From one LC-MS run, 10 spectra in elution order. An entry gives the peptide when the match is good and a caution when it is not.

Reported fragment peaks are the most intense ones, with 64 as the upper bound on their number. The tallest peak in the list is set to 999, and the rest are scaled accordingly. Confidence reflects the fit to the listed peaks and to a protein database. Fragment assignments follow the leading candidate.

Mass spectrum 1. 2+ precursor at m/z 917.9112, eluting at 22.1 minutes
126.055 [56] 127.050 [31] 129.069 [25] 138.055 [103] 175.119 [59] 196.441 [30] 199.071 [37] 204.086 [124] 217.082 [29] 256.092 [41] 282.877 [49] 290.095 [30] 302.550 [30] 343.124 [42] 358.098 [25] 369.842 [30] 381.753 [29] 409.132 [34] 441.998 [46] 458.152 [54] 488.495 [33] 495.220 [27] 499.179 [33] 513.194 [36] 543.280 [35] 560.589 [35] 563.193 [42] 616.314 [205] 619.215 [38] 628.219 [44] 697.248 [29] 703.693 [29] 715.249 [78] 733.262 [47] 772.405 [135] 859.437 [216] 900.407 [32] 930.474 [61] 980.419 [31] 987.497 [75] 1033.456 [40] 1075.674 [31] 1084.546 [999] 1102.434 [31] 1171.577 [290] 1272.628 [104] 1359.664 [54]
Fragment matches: b(2)-H2O+ 127.050, y(1)+ 175.119, internal SE-H2O 199.071, internal SE 217.082, b(3)-H2O+ 256.092, internal SDS 290.095, b(4)-H2O+ 343.124, b(5)-H2O+ 458.152, b(6)+ 563.193, y(8)+ 616.314, b(8)-H2O+ 733.262, y(10)+ 772.405, y(11)+ 859.437, y(12)+ 930.474, y(13)+ 987.497, y(14)+ 1084.546, b(13)-H2O+ 1102.434, y(15)+ 1171.577, y(16)+ 1272.628, y(17)+ 1359.664
Proposed peptide: GSESDSTSPGASGVGGGGGGVR [good]
Mods: none; Chemical formula: C70H115N25O33; Matched intensity: 70%; Protein match: SLIT-ROBO Rho GTPase-activating protein 2 (SRGAP2C, A0A671UXZ9)

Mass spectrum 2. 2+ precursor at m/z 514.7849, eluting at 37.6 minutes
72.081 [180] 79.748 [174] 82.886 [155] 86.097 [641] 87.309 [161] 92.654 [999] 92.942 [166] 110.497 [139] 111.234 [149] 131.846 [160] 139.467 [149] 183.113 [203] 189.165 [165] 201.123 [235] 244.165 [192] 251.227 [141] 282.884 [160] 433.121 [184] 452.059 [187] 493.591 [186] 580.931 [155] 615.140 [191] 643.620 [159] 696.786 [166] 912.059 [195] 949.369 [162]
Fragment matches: imm(V) 72.081, imm(L/I) 86.097, b(2)-H2O+ 183.113, b(2)+ 201.123, y(2)+ 244.165
Proposed peptide: LSEVSPATPK [tentative]

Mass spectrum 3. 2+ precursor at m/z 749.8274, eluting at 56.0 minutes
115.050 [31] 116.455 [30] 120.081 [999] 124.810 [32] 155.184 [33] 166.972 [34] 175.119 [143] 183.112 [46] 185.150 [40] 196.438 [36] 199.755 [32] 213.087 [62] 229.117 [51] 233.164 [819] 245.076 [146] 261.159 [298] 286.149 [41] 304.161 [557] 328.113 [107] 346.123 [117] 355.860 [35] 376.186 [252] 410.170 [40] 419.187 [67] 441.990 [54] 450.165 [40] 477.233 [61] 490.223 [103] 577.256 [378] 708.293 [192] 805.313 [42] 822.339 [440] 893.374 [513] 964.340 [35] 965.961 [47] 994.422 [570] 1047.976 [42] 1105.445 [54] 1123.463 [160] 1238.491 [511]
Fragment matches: imm(F) 120.081, y(1)+ 175.119, internal LD 229.117, a(2)+ 233.164, internal DE 245.076, b(2)+ 261.159, y(2)-H2O+ 286.149, y(2)+ 304.161, internal DET-H2O 328.113, internal DET 346.123, b(3)+ 376.186, y(3)+ 419.187, y(4)+ 490.223, y(5)+ 577.256, y(6)+ 708.293, y(7)-NH3+ 805.313, y(7)+ 822.339, y(8)+ 893.374, y(9)+ 994.422, y(10)-H2O+ 1105.445, y(10)+ 1123.463, y(11)+ 1238.491
Proposed peptide: FLDETANMSADER [firm]
Mods: none; Chemical formula: C61H95N17O25S; Matched intensity: 90%; Protein match: Ubiquitin carboxyl-terminal hydrolase (UCHL1, A0A671YXK2)

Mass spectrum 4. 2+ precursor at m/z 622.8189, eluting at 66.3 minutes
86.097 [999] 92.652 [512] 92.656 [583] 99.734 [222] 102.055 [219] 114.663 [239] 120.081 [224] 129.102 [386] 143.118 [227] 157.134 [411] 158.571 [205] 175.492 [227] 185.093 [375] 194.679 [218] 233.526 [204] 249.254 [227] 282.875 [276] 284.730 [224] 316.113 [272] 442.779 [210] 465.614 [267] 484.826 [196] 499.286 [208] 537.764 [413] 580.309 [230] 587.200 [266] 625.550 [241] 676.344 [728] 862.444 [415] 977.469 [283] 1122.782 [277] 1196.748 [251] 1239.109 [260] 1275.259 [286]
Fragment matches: imm(L/I) 86.097, y(1)-H2O+ 129.102, a(2)+ 143.118, y(10)++ 537.764, y(6)+ 676.344, y(8)+ 862.444, y(9)+ 977.469
Proposed peptide: GLPDSVAAC(+57.02)LNK [good]
Mods: carbamidomethylation on C9; Chemical formula: C52H89N15O18S; Matched intensity: 32%; Protein match: UTP--glucose-1-phosphate uridylyltransferase (UGP2, A0A671TYX6)

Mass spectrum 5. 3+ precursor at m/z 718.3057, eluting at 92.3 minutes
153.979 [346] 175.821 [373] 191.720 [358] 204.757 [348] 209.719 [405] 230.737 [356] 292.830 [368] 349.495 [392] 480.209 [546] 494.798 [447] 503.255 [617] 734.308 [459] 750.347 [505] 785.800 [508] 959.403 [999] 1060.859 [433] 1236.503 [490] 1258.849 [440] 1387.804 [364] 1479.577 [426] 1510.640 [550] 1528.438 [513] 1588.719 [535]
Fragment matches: y(9)++ 480.209, y(5)+ 503.255, y(9)+ 959.403
Proposed peptide: C(+57.02)TPSPFVEEFPEDDGEAAR [tentative]

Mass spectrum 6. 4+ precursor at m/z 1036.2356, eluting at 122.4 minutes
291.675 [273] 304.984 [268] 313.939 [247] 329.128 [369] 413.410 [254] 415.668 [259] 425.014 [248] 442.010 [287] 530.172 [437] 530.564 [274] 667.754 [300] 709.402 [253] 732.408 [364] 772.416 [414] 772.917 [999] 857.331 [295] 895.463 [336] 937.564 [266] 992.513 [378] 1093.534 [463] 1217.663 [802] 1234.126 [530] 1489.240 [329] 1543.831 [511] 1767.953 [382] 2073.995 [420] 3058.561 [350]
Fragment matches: internal AC(+57.02)P 329.128, internal PDDSD 530.172, y(7)+ 732.408, y(15)++ 772.416, y(8)+ 895.463, y(9)+ 992.513, y(21)++ 1093.534, y(11)+ 1217.663, y(24)++ 1234.126, y(15)+ 1543.831
Proposed peptide: SSPVSMDYSNFGTAAC(+57.02)PAIIPDDSDPASAPKPYPQFVGGK [tentative]

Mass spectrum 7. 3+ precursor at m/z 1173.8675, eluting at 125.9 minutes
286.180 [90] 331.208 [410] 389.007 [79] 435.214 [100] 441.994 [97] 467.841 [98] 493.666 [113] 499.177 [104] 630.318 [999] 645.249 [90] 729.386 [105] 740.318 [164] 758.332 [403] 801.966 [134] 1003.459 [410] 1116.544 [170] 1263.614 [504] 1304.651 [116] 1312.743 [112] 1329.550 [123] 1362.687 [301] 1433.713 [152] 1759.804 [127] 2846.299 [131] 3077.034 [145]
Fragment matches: y(3)+ 331.208, b(6)-H2O+ 499.177, y(6)+ 630.318, b(7)+ 645.249, y(7)+ 729.386, b(8)-H2O+ 740.318, b(8)+ 758.332, y(9)+ 1003.459, y(10)+ 1116.544, y(11)+ 1263.614, y(12)+ 1362.687, y(13)+ 1433.713
Proposed peptide: GGGESEQIPC(+57.02)PDSANSQSDGLAVFIC(+57.02)NVPSDGVR [good]
Mods: carbamidomethylation on C10 and carbamidomethylation on C26; Chemical formula: C144H227N43O56S2; Matched intensity: 72%; Protein match: Complement component 5 (c5, A0A671TKG8)

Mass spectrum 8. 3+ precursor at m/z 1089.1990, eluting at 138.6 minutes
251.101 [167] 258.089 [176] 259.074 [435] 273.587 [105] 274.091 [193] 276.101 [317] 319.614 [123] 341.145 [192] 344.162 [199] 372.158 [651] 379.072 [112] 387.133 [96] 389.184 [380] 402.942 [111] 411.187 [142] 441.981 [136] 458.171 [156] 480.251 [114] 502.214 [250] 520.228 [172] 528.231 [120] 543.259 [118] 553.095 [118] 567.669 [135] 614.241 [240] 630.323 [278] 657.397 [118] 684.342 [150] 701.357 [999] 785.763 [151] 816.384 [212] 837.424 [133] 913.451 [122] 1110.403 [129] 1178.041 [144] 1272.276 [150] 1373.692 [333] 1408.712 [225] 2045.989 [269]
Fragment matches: b(2)-H2O+ 258.089, b(2)-NH3+ 259.074, b(2)+ 276.101, internal PQD 341.145, b(3)-NH3+ 372.158, b(3)+ 389.184, b(4)-H2O+ 502.214, b(4)+ 520.228, internal PQDSAD 614.241, y(6)+ 701.357, y(7)+ 816.384, y(26)++ 1373.692, y(13)+ 1408.712
Proposed peptide: QM(+15.99)LMPQDSADLLLDAQAATGHIIDPTNNQK [tentative]

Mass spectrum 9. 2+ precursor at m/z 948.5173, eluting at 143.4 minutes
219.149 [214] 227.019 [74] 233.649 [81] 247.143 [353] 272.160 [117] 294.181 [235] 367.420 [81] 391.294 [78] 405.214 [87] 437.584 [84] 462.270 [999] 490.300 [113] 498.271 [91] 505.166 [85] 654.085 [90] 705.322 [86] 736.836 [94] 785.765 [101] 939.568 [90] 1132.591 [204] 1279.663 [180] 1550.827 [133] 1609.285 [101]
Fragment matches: a(2)+ 219.149, b(2)+ 247.143, internal TGL 272.160, y(2)+ 294.181, internal FVTG 405.214, y(4)+ 462.270, y(10)+ 1132.591, y(11)+ 1279.663, y(14)+ 1550.827
Proposed peptide: VFVTGLFSLNQDIPAFK [good]
Mods: none; Chemical formula: C91H138N20O24; Matched intensity: 67%

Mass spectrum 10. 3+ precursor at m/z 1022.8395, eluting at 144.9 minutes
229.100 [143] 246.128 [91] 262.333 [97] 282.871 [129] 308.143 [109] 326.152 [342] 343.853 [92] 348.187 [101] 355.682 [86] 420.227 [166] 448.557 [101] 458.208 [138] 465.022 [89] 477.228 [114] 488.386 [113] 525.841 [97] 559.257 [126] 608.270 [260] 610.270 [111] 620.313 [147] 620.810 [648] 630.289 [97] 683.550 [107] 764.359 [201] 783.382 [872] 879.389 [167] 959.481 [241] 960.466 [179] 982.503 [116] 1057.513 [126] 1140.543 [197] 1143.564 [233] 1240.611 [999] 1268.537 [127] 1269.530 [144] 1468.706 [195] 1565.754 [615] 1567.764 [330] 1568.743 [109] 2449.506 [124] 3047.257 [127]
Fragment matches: internal PM 229.100, internal MPP 326.152, y(3)+ 420.227, internal PMTQ 458.208, internal PMTQT 559.257, y(11)++ 620.810, internal PMTQTA 630.289, y(14)++ 783.382, y(8)+ 959.481, b(10)+ 1057.513, b(11)-H2O+ 1140.543, y(10)+ 1143.564, y(11)+ 1240.611, y(13)+ 1468.706, y(14)+ 1565.754
Proposed peptide: WAPMTQTAGLTVLMPPMPPSPANAWC(+57.02)LK [good]
Mods: carbamidomethylation on C26; Chemical formula: C139H216N34O36S4; Matched intensity: 60%; Protein match: Alpha-L-fucosidase (FUCA1, A0A671U1Y4)
Looks chimeric with: GMLENPTEAINDLSYFDC(+57.02)IDGVMENSK, charge 3, m/z 1021.45; its peaks: y(3)+ 348.187, y(4)+ 477.228, y(5)+ 608.270, y(7)+ 764.359, y(8)+ 879.389

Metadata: Sampled organism(s): Sparus aurata. Sample details: material: skin mucus; treatment: hypoxia. Cleaved with trypsin. The experiment used Q Exactive as its mass spectrometer.